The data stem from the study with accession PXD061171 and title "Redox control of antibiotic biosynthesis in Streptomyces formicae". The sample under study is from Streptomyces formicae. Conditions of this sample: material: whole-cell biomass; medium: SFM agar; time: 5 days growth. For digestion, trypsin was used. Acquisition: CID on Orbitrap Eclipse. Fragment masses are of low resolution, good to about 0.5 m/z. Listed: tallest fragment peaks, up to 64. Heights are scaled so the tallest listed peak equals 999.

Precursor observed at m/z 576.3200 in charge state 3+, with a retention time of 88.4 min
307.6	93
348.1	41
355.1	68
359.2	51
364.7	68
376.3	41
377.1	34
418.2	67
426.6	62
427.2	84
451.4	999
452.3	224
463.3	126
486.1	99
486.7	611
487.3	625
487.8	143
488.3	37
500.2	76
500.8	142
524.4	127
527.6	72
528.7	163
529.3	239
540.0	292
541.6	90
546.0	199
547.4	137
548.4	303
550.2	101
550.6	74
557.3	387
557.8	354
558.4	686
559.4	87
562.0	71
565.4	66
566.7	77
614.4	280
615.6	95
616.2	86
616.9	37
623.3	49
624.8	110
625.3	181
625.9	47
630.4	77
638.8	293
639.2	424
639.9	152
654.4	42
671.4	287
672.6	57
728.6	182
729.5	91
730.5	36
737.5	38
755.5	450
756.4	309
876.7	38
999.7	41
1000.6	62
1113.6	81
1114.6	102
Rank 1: (+304.21)-YWTPFGGYK(+304.21) (confidence 99%)
Mods: a TMTpro tag on the N-terminus and a TMTpro tag on K9
Formula: C73[13C]14H121N13[15N]4O19
Mass error: +0.3 ppm
Explained intensity: 44%
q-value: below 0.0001
Observed mass: 1725.938 Da
Fragment annotation: 451.4 -> y1, 486.7 -> y6²⁺, 755.5 -> b3, 639.2 -> b8²⁺, 557.3 -> b7²⁺, 548.4 -> b7-H2O²⁺, 671.4 -> y3, 614.4 -> y2, 452.3 -> y1 iso1, 728.6 -> y4, 615.6 -> y2 iso1, 729.5 -> y4 iso1, 427.2 -> b4²⁺, 1113.6 -> b7, 500.2 -> b5²⁺, 364.7 -> y4²⁺, 672.6 -> y3 iso1, 999.7 -> b5, 737.5 -> b3-H2O